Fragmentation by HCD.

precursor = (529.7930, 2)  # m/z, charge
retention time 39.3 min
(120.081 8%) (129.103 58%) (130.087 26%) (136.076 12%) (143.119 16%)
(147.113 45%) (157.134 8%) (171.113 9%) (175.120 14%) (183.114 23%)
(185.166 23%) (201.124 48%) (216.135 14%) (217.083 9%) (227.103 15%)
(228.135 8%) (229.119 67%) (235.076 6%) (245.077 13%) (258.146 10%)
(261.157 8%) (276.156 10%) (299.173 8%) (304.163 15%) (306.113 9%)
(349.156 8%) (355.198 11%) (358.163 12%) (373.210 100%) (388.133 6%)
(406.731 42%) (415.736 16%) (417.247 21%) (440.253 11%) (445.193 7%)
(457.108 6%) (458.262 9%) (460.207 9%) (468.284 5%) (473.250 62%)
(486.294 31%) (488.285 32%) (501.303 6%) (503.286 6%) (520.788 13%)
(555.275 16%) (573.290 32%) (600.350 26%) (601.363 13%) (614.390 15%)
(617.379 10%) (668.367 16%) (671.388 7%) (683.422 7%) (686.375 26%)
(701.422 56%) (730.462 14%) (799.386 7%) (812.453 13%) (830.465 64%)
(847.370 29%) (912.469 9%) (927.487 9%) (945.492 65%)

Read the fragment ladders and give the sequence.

The precursor is at m/z 529.7930, its charge is 2+, and its neutral mass is 1057.571 Da.

y fragments, read from the C-terminus, starting with one water and one proton (19.018):
y1 147.113: +128.095 = K
y2 276.156: +129.043 = E
y3 373.210: +97.054 = P
y4 486.294: +113.084 = L/I
y5 614.390: +128.096 = K
y6 701.422: +87.032 = S
y7 830.465: +129.043 = E
y8 945.492: +115.027 = D
Subtract the last y ion from the whole peptide (MH+): 113.09 = L/I

From the N-terminus, the b series, with one proton (1.007) as its origin:
b2 229.119: +228.112 = a gap that fits D + L/I, or E + V, or M + P (order open)
b3 358.163: +129.044 = E
b4 445.193: +87.030 = S
b5 573.290: +128.097 = K
b6 686.375: +113.085 = L/I
b8 912.469: +226.094 = a gap that fits E + P (order open)
From the last b ion to the whole peptide (MH+, less water): 128.10 = K

Match = LDESKLPEK, mass (calc.) = 1057.566 Da. Note that the steps do not separate L from I.

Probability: 99%
Fragment ions: y1-18 = 129.103 | y1-17 = 130.087 | y1 = 147.113 | a2 = 201.124 | SK internal = 216.135 | ES internal = 217.083 | PE internal = 227.103 | b2 = 229.119 | DE internal = 245.077 | y2-18 = 258.146 | y2 = 276.156 | y3-18 = 355.198 | b3 = 358.163 | y3 = 373.210 | y7-18(2+) = 406.731 | y7(2+) = 415.736 | b4 = 445.193 | ESKL internal = 458.262 | DESK internal = 460.207 | y4-18 = 468.284 | y8(2+) = 473.250 | y4 = 486.294 | precursor-18(2+) = 520.788 | b5-18 = 555.275 | b5 = 573.290 | y5 = 614.390 | b6-18 = 668.367 | b6 = 686.375 | y6 = 701.422 | y7-18 = 812.453 | y7 = 830.465 | b8 = 912.469 | y8-18 = 927.487 | y8 = 945.492